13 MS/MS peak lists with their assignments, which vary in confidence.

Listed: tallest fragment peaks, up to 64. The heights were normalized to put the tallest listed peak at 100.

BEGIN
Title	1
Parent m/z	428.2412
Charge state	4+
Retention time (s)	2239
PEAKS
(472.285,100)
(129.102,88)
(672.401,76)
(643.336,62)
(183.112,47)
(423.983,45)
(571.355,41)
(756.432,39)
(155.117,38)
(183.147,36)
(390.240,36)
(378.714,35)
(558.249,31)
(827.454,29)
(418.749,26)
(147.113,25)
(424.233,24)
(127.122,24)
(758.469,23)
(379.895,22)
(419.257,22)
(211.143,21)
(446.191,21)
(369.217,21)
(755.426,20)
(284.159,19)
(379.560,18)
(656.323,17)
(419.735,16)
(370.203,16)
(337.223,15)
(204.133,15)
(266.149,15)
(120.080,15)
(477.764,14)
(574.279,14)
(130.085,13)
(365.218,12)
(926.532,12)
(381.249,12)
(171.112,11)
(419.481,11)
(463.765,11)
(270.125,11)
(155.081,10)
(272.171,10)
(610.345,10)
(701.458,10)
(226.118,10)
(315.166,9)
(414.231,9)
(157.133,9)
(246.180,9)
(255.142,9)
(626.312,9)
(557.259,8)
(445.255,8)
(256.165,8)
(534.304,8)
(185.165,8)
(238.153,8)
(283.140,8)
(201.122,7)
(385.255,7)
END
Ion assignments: [(147.113, "y1 +K"), (204.133, "y2 +G"), (643.336, "y6"), (756.432, "y7 +I"), (378.714, "y7++"), (827.454, "y8 +A"), (414.231, "y8++"), (926.532, "y9 +V"), (463.765, "y9++"), (446.191, "b4"), (574.279, "b5 +K"), (477.764, "b9++"), (534.304, "b10++ +I"), (129.102, "y1-H2O"), (130.085, "y1-NH3"), (315.166, "y3-H2O"), (626.312, "y6-NH3"), (370.203, "y7-NH3++"), (226.118, "b2-H2O"), (557.259, "b5-NH3"), (423.983, "parent-NH3++++"), (381.249, "PIVA internal"), (424.233, "parent-NH3++++ isotope")]
Candidate sequences:
1. KDSDKPIVAILT[-18.0106]NEGK, probability 60%
2. KDSDKPIVAILTNE[-18.0106]GK, probability 30%
Localization is not certain.
Taxon: Caenorhabditis elegans

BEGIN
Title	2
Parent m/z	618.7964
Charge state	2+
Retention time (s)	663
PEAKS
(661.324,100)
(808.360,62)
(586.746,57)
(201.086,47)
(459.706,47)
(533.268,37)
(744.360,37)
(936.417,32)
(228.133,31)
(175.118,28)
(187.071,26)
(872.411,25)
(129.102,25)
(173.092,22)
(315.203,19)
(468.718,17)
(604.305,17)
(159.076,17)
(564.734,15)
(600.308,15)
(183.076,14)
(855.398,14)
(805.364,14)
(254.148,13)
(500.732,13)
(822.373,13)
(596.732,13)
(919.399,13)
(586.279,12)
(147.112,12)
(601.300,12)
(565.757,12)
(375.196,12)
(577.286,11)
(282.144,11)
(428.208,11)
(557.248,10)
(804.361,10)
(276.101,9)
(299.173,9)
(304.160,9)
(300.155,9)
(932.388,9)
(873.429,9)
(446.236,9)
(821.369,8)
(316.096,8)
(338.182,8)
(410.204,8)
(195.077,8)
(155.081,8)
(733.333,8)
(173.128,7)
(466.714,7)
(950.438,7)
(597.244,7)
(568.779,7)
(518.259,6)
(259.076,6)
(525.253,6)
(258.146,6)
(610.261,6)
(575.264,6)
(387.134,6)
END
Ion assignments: [(175.118, "y1 +R"), (304.160, "y2 +E"), (375.196, "y3 +A"), (446.236, "y4 +A"), (533.268, "y5 +S"), (604.305, "y6 +A"), (661.324, "y7 +G"), (808.360, "y8 +M[+15.9949]"), (936.417, "y9 +Q"), (201.086, "b2 +EA"), (300.155, "b3 +V"), (428.208, "b4 +Q"), (744.360, "y8-CH4SO"), (919.399, "y9-NH3"), (459.706, "y9-H2O++"), (183.076, "b2-H2O"), (282.144, "b3-H2O"), (410.204, "b4-H2O"), (173.092, "a2"), (159.076, "AS internal"), (228.133, "VQ internal"), (276.101, "QM[+15.9949] internal")]
Candidate sequences:
1. EAVQM[+15.9949]GASAAER with an M+1 precursor, probability 90%
Calculated mass: 1234.5612 Da; Bond coverage: 10 of 11; Taxon: Caenorhabditis elegans

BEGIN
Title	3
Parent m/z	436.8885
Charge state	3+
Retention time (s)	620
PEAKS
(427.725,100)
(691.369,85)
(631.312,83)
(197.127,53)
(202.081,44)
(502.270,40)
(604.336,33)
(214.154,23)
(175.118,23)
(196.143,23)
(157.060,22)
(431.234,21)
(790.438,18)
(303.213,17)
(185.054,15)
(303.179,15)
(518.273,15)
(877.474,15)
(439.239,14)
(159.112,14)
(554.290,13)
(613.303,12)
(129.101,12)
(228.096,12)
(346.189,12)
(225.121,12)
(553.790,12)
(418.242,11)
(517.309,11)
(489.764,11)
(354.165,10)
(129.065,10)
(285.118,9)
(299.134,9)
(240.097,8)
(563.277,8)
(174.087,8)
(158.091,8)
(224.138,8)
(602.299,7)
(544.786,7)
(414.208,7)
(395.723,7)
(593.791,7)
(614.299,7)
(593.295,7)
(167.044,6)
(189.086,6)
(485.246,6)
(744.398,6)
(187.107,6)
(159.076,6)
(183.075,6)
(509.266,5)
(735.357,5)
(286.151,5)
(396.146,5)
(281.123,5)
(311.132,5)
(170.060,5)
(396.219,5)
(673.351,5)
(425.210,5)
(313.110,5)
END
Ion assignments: [(303.213, "y2 +RK"), (418.242, "y3 +D"), (517.309, "y4 +V"), (604.336, "y5 +S"), (691.369, "y6 +S"), (346.189, "y6++"), (790.438, "y7 +V"), (395.723, "y7++"), (877.474, "y8 +S"), (439.239, "y8++"), (489.764, "y9++ +T"), (518.273, "y10++ +G"), (553.790, "y11++ +A"), (202.081, "b2 +SN"), (129.101, "y1-H2O"), (673.351, "y6-H2O"), (509.266, "y10-H2O++"), (544.786, "y11-H2O++"), (602.299, "y12-NH3++"), (185.054, "b2-NH3"), (313.110, "b4-NH3"), (174.087, "a2"), (554.290, "y11++ isotope")]
Candidate sequences:
1. SNAGTSVSSVDRK with an M+1 precursor, probability 90%
Calculated mass: 1306.6477 Da; Bond coverage: 10 of 12; Taxon: Caenorhabditis elegans

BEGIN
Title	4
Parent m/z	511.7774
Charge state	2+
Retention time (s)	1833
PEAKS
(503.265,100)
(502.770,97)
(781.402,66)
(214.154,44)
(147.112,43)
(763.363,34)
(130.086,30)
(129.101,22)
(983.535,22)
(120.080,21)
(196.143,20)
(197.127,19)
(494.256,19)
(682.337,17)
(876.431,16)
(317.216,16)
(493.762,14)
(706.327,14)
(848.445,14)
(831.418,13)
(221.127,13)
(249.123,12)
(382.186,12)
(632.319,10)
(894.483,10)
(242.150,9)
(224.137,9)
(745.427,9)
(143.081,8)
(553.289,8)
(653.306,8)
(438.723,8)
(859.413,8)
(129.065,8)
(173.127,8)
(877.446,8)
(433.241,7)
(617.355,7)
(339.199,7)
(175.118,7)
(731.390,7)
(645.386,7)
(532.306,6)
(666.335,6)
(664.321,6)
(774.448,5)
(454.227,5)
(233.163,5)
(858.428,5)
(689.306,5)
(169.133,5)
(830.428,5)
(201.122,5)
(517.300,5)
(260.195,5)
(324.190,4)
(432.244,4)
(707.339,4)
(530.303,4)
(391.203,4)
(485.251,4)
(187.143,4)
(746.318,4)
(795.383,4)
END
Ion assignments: [(147.112, "y1 +K"), (260.195, "y2 +I"), (317.216, "y3 +G"), (454.227, "y4 +D[+21.9819]"), (553.289, "y5 +V"), (682.337, "y6 +E"), (781.402, "y7 +V"), (391.203, "y7++"), (894.483, "y8 +I"), (242.150, "b2 +QI"), (706.327, "b6"), (763.363, "b7 +G"), (876.431, "b8 +I"), (129.101, "y1-H2O"), (130.086, "y1-NH3"), (664.321, "y6-H2O"), (877.446, "y8-NH3"), (224.137, "b2-H2O"), (324.190, "b3-NH3"), (689.306, "b6-NH3"), (746.318, "b7-NH3"), (858.428, "b8-H2O"), (859.413, "b8-NH3"), (214.154, "a2"), (848.445, "a8"), (502.770, "parent-H2O++"), (503.265, "parent-NH3++")]
Candidate sequences:
1. QIVEVDGIK + a sodium ion in place of a proton (+21.982 Da) (site open), probability 90%
Taxon: Caenorhabditis elegans

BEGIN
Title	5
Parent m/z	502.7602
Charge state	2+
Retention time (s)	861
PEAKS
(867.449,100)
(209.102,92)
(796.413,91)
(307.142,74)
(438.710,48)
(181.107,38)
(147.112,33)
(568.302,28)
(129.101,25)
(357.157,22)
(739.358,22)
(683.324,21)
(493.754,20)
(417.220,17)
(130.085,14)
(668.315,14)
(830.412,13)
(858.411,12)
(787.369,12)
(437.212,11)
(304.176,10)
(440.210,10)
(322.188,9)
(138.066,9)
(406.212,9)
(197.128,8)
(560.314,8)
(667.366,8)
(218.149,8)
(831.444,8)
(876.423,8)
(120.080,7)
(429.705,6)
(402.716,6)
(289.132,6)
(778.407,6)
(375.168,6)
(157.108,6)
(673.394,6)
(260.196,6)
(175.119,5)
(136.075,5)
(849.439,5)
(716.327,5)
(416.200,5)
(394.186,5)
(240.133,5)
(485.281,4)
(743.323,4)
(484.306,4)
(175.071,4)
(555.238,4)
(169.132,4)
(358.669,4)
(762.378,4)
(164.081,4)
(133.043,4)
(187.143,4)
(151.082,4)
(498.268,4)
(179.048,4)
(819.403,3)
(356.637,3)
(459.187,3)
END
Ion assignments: [(147.112, "y1 +K"), (218.149, "y2 +A"), (683.324, "y7"), (796.413, "y8 +I"), (867.449, "y9 +A"), (209.102, "b2 +HA"), (322.188, "b3 +I"), (459.187, "b4 +D[+21.9819]"), (716.327, "b7 +VSA"), (358.669, "b7++"), (787.369, "b8 +A"), (394.186, "b8++"), (858.411, "b9 +A"), (429.705, "b9++"), (129.101, "y1-H2O"), (130.085, "y1-NH3"), (778.407, "y8-H2O"), (849.439, "y9-H2O"), (304.176, "b3-H2O"), (181.107, "a2"), (830.412, "a9"), (493.754, "parent-H2O++")]
Candidate sequences:
1. HAIDVSAAAK and a sodium ion in place of a proton (+21.982 Da), position not fixed by the fragments, probability 90%
Taxon: Caenorhabditis elegans

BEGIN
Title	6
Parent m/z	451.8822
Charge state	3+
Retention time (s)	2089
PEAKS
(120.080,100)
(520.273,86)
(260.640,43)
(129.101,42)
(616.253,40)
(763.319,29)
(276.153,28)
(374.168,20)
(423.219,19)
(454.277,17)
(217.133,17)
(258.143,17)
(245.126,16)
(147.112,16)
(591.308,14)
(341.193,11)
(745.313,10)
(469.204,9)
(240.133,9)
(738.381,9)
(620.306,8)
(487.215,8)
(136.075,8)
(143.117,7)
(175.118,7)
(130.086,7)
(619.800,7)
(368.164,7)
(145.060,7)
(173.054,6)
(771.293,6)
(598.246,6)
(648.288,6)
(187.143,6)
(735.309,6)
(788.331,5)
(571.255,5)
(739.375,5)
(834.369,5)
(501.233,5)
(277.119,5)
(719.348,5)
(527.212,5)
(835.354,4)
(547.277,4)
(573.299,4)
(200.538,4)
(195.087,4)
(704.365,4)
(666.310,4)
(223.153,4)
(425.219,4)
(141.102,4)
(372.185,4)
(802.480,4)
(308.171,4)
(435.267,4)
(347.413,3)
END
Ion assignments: [(147.112, "y1 +K"), (276.153, "y2 +E"), (423.219, "y3 +F"), (520.273, "y4 +P"), (260.640, "y4++"), (591.308, "y5 +A"), (738.381, "y6 +F"), (619.800, "y11++"), (173.054, "b2 +N[+0.9840]G"), (487.215, "b5 +DKA"), (616.253, "b6 +E"), (763.319, "b7 +F"), (129.101, "y1-H2O"), (130.086, "y1-NH3"), (258.143, "y2-H2O"), (573.299, "y5-H2O"), (469.204, "b5-H2O"), (598.246, "b6-H2O"), (745.313, "b7-H2O"), (145.060, "a2"), (217.133, "PF-CO internal"), (245.126, "PF internal"), (372.185, "GDKA internal"), (374.168, "PFE internal"), (120.080, "F immonium"), (620.306, "y11++ isotope")]
Candidate sequences:
1. N[+0.9840]GDKAEFAPFEK, probability 99%
Calculated mass: 1352.6248 Da; Bond coverage: 9 of 11

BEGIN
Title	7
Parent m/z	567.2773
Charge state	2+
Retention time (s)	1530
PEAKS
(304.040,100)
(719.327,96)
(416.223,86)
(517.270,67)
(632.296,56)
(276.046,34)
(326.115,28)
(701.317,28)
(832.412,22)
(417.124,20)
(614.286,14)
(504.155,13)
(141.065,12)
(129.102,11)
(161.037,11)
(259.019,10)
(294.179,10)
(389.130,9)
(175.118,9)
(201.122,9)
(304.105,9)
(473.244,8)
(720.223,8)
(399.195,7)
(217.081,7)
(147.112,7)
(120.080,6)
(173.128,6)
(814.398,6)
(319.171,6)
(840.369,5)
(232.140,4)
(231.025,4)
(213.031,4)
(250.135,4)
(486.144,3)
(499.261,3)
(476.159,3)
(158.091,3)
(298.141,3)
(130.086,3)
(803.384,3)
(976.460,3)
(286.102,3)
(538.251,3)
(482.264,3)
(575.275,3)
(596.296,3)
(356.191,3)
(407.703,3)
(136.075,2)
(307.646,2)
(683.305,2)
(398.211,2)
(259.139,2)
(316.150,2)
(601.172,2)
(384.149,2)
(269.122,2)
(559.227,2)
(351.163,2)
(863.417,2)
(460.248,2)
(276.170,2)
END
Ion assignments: [(175.118, "y1 +R"), (460.248, "y4 +STP"), (575.275, "y5 +D"), (803.384, "y7 +DI"), (217.081, "b2 +ES"), (158.091, "y1-NH3"), (356.191, "y3-NH3")]
Candidate sequences:
1. ESLDIDSTPR with an M+1 precursor, probability 50%
2. none of these, probability 50%

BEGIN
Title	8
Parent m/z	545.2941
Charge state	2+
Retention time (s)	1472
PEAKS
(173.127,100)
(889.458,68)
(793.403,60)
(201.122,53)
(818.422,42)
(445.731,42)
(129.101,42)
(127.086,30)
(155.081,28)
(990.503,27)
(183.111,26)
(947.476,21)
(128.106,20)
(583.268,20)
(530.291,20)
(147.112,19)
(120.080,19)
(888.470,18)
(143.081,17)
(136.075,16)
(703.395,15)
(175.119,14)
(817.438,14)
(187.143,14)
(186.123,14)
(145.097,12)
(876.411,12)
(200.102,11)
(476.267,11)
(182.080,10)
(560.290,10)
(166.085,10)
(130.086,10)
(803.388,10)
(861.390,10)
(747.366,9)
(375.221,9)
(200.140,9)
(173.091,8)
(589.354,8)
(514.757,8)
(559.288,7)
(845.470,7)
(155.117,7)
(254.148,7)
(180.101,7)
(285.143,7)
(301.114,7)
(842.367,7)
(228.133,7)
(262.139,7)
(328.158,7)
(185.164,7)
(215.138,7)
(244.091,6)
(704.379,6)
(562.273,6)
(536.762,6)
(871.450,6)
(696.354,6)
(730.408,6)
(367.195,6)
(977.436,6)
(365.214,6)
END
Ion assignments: [(147.112, "y1 +K"), (262.139, "y2 +D"), (375.221, "y3 +L"), (476.267, "y4 +T"), (589.354, "y5 +L"), (703.395, "y6 +N"), (818.422, "y7 +N[+0.9840]"), (889.458, "y8 +A"), (990.503, "y9 +T"), (201.122, "b2 +VT"), (129.101, "y1-H2O"), (130.086, "y1-NH3"), (871.450, "y8-H2O"), (183.111, "b2-H2O"), (254.148, "b3-H2O"), (173.127, "a2"), (301.114, "AN[+0.9840]N internal")]
Candidate sequences:
1. VTAN[+0.9840]NLTLDK, probability 75%
2. VTANN[+0.9840]LTLDK, probability 20%
Localization is not certain.

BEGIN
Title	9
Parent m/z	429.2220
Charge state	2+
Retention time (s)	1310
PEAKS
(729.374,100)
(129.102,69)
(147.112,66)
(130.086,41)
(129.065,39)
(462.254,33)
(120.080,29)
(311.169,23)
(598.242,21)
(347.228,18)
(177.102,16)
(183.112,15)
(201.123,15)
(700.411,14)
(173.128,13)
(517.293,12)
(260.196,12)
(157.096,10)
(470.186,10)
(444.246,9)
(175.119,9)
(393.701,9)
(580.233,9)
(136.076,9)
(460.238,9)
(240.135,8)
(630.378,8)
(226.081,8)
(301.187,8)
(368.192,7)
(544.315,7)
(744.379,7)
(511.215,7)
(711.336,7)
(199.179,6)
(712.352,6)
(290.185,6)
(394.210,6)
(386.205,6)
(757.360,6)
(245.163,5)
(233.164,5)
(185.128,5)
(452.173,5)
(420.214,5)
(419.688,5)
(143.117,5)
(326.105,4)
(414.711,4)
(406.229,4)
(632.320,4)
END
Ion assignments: [(147.112, "y1 +K"), (260.196, "y2 +I"), (347.228, "y3 +S"), (462.254, "y4 +D"), (729.374, "y7 +D[-18.0106]GL"), (129.065, "b2 +GA"), (226.081, "b3 +D[-18.0106]"), (511.215, "b6 +GLD"), (598.242, "b7 +S"), (711.336, "b8 +I"), (129.102, "y1-H2O"), (130.086, "y1-NH3"), (444.246, "y4-H2O"), (712.352, "y7-NH3"), (580.233, "b7-H2O"), (420.214, "parent-H2O++"), (173.128, "SI-CO internal"), (183.112, "SI-H2O internal"), (201.123, "SI internal")]
Candidate sequences:
1. GAD[-18.0106]GLDSIK, probability 85%
2. none of these, probability 15%
Calculated mass: 856.4290 Da; Bond coverage: 6 of 8; Taxon: Caenorhabditis elegans

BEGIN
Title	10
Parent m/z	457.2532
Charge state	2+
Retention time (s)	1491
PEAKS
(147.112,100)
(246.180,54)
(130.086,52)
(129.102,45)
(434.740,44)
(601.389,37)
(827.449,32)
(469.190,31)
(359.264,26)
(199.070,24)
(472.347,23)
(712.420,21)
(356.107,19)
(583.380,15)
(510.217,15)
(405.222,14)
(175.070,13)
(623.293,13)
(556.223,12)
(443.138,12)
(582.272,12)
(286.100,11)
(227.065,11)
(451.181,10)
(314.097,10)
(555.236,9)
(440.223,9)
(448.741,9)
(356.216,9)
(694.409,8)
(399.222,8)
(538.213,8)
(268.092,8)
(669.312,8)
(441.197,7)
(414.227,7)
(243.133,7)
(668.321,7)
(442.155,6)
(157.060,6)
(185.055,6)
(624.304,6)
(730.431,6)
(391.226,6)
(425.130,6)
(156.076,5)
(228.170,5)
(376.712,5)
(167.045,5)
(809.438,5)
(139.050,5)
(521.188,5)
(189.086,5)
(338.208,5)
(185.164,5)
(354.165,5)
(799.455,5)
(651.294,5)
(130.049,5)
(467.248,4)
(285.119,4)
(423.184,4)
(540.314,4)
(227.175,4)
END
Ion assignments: [(147.112, "y1 +K"), (246.180, "y2 +V"), (359.264, "y3 +L"), (472.347, "y4 +L"), (601.389, "y5 +E"), (712.420, "y6 +E[-18.0106]"), (799.455, "y7 +S"), (442.155, "b4"), (555.236, "b5 +L"), (668.321, "b6 +L"), (129.102, "y1-H2O"), (130.086, "y1-NH3"), (228.170, "y2-H2O"), (583.380, "y5-H2O"), (694.409, "y6-H2O"), (391.226, "y7-H2O++"), (185.055, "b2-NH3"), (425.130, "b4-NH3"), (538.213, "b5-NH3"), (651.294, "b6-NH3"), (285.119, "a3"), (448.741, "parent-NH3++"), (199.070, "SE[-18.0106] internal"), (227.175, "LL internal"), (243.133, "EL internal"), (338.208, "ELL-H2O internal"), (354.165, "E[-18.0106]EL internal"), (356.216, "ELL internal"), (441.197, "SE[-18.0106]EL internal"), (467.248, "E[-18.0106]ELL internal")]
Candidate sequences:
1. NSE[-18.0106]ELLVK, probability 45%
2. NS[-18.0106]EELLVK, probability 25%
3. NSEE[-18.0106]LLVK, probability 20%
Localization is not certain.

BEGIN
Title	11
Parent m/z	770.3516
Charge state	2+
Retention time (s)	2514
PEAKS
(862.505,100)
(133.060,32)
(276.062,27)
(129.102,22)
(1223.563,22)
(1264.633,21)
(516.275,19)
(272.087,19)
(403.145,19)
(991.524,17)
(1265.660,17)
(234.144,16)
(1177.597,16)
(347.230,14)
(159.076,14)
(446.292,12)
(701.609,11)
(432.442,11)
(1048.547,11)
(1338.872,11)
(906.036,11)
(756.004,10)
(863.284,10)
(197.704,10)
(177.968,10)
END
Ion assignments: [(234.144, "y2 +SK"), (347.230, "y3 +L"), (446.292, "y4 +V"), (862.505, "y8"), (1048.547, "y9 +E[+57.0215]"), (1177.597, "y10 +E"), (1264.633, "y11 +S"), (276.062, "b2 +DC[+57.0215]"), (129.102, "y1-H2O"), (516.275, "y9-NH3++"), (403.145, "SEE[+57.0215] internal")]
Candidate sequences:
1. DC[+57.0215]SEE[+57.0215]PTFAVLSK, probability 40%
2. DC[+57.0215]SE[+57.0215]EPTFAVLSK, probability 30%
3. none of these, probability 30%
Localization is not certain.

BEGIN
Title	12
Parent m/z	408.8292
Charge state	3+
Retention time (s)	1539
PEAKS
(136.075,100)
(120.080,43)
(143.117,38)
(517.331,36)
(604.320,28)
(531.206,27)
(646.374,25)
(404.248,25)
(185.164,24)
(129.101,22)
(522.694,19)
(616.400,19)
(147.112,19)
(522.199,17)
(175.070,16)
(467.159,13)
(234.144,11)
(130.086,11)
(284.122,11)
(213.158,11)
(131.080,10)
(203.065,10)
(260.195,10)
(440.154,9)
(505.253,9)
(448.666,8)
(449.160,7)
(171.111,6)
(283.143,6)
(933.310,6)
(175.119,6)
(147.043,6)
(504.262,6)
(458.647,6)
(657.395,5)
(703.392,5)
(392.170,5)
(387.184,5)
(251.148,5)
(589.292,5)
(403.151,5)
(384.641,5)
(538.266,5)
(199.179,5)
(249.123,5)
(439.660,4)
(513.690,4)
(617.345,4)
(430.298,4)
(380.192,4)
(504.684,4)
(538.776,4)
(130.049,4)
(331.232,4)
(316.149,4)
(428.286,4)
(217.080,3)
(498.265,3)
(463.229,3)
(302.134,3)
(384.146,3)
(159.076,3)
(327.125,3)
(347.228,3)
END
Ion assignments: none
Candidate sequences: not identified

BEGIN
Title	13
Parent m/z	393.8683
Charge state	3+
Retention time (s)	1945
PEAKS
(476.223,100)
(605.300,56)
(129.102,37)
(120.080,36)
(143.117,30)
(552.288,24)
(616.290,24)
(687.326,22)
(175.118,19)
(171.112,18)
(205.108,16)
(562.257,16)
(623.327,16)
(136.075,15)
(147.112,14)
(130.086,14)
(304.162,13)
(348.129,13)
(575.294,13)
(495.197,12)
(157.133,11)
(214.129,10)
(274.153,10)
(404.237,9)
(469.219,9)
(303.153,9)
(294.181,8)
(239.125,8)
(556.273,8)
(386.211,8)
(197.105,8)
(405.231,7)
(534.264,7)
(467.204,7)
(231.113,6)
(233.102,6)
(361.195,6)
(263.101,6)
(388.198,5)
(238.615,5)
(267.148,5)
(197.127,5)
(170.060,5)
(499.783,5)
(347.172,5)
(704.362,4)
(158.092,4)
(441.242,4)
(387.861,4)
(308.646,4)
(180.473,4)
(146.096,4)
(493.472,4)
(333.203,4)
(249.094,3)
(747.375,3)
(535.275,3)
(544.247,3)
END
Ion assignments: [(175.118, "y1 +R"), (304.162, "y2 +E"), (534.264, "y4 +T[-18.0106]F"), (605.300, "y5 +A"), (303.153, "y5++"), (704.362, "y6 +V"), (214.129, "b2 +GR"), (361.195, "b3 +F"), (476.223, "b4 +D"), (238.615, "b4++"), (575.294, "b5 +V"), (158.092, "y1-NH3"), (197.105, "b2-NH3"), (333.203, "a3"), (387.861, "parent-H2O+++"), (143.117, "VA-CO internal"), (171.112, "VA internal"), (231.113, "T[-18.0106]F internal"), (263.101, "FD internal"), (120.080, "F immonium"), (388.198, "parent-H2O+++ isotope")]
Candidate sequences:
1. GRFDVAT[-18.0106]FER, probability 65%
2. GRFDVATFE[-18.0106]R, probability 15%
3. none of these, probability 20%
Localization is not certain.

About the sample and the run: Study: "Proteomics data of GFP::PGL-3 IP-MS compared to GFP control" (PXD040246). Organism: Caenorhabditis elegans. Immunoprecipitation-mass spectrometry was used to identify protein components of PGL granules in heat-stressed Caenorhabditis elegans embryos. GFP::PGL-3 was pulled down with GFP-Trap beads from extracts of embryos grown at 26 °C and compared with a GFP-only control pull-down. Recorded for this sample: material: embryos; treatment: heat stress (26 °C); extract: GFP-Trap immunoprecipitation. Proteins were cut into peptides with trypsin. Peptides were fragmented with HCD and the spectra were recorded on Orbitrap Exploris 480.